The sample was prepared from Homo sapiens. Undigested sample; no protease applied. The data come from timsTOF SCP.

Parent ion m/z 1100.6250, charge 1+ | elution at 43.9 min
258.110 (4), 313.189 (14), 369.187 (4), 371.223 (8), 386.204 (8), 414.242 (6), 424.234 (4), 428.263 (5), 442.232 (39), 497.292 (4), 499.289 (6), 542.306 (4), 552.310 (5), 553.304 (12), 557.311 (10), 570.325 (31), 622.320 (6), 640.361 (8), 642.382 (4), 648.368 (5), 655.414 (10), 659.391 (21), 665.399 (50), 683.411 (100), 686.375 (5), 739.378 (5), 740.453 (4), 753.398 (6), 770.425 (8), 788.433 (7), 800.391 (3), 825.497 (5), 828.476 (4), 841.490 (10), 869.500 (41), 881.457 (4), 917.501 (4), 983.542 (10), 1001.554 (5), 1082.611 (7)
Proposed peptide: ALQEKLWNV
Confidence: 99%
Runners-up: nothing close
Mods: none
Chemical formula: C51H81N13O14
Precursor error: +13.7 ppm
Source protein: Integrator complex subunit 4 (INTS4, Q96HW7)
Protein positions: 673-681
Taxon: Homo sapiens
Peaks accounted for: 258.11 = int(QE), 313.19 = b3+, 386.20 = int(QEK), 414.24 = a4+, 428.26 = int(KLW), 442.23 = b4+, 499.29 = int(LQEK), 542.31 = int(KLWN), 552.31 = b5-H2O+, 553.30 = b5-NH3+, 557.31 = int(EKLW), 570.33 = b5+, 655.41 = a6+, 659.39 = y5+, 665.40 = b6-H2O+, 683.41 = b6+, 770.43 = y6-H2O+, 788.43 = y6+, 841.49 = a7+, 869.50 = b7+, 983.54 = b8+, 1082.61 = precursor-H2O+